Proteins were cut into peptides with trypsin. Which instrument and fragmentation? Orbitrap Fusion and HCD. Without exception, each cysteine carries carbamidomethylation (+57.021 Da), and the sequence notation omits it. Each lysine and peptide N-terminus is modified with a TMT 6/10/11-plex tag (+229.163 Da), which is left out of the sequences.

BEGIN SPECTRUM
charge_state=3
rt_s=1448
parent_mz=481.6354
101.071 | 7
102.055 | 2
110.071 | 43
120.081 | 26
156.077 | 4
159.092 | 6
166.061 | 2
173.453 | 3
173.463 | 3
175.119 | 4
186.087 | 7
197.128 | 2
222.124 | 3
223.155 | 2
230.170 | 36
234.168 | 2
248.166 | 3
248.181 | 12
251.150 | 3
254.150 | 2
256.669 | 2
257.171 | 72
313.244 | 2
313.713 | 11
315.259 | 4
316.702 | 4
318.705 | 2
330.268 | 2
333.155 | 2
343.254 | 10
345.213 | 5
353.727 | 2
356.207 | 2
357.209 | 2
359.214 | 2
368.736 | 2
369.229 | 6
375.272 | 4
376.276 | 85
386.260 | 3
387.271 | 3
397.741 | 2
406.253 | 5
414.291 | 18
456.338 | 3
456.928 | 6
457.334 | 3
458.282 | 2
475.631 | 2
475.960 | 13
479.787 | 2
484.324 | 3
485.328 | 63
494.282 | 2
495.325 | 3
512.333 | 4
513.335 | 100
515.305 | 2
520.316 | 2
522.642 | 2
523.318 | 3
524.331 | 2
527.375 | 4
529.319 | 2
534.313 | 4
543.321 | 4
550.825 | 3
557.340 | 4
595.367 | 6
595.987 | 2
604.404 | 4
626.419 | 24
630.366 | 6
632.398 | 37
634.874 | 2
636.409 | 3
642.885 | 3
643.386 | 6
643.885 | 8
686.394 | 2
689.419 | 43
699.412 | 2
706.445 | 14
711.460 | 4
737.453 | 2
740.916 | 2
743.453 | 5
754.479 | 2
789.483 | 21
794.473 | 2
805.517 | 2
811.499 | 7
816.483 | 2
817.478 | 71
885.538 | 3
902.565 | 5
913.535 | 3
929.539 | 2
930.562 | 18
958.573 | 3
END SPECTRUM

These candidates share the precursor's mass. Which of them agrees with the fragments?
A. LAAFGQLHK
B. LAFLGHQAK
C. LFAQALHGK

A, peptide LAAFGQLHK.

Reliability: 99%
Peak identities:
513.335 y2+
376.276 y1+
257.171 y2++
817.478 b6+
485.328 b3+
110.071 immonium H
689.419 b5+
632.398 b4+
230.170 cleaved tag
120.081 immonium F
626.419 y3+
789.483 a6+
930.562 b7+
414.291 b2+
475.960 p-NH3+++
313.713 y3++
343.254 b1+
101.071 immonium Q
186.087 GQ internal
811.499 y5+
369.229 y4-NH3++
406.253 y5++
902.565 a7+
604.404 a4+
315.259 a1+
534.313 b8++
457.334 a3+
495.325 y2-H2O+
251.150 LH internal
550.825 y8++
913.535 b7-NH3+
958.573 y6+
479.787 y6++
223.155 LH-CO internal
475.631 p-H2O+++
515.305 y7++
333.155 FGQ internal
754.479 y4+
397.741 y5-NH3++
737.453 y4-NH3+
794.473 y5-NH3+
Probable second peptide in the scan: EGLTLWHK, 3+, precursor 481.29. Ions: b3+ 529.319, b4+ 630.366, y3+ 699.412, b5+ 743.453